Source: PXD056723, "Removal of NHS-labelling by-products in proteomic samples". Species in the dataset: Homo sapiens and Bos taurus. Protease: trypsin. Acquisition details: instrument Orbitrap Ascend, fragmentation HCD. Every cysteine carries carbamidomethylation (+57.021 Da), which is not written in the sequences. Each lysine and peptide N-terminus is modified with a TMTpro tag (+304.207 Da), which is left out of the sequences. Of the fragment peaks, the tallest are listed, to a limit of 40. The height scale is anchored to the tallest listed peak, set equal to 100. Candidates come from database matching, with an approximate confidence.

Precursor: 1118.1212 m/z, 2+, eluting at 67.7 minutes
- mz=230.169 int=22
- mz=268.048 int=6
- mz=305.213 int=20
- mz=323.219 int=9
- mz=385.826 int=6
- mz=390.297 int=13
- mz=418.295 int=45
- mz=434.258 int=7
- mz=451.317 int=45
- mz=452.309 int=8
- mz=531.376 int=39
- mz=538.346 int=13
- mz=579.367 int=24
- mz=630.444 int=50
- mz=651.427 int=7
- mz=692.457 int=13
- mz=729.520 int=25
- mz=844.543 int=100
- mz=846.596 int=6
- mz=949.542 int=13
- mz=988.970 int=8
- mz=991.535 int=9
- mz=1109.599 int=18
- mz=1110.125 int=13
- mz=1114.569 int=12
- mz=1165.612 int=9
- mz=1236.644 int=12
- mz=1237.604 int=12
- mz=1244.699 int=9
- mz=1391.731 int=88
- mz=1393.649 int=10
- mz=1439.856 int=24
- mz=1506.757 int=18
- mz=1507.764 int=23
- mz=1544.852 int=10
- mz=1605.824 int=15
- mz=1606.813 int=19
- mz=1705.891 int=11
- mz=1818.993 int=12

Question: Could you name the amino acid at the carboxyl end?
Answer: Lysine, i.e. K.

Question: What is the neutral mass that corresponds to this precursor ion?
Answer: Neutral mass = 2 × (m/z − 1.00728) = 2234.228 Da.

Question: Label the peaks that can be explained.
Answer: 451.32 = y1 +K, 579.37 = y2 +Q, 692.46 = y3 +L, 949.54 = y5 +EQ, 1165.61 = y7 +TD, 1391.73 = y9 +PE, 1506.76 = y10 +D, 1605.82 = y11 +V, 418.30 = b1 +L, 531.38 = b2 +L, 630.44 = b3 +V, 729.52 = b4 +V, 844.54 = b5 +D, 390.30 = a1, 1109.60 = precursor-NH3 2+, 305.21 = tag ion, 1507.76 = y10 13C

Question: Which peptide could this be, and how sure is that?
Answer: LLVVDPETDEQLQK (prob. 0.90)

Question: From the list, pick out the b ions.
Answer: b1, b2, b3, b4 and b5.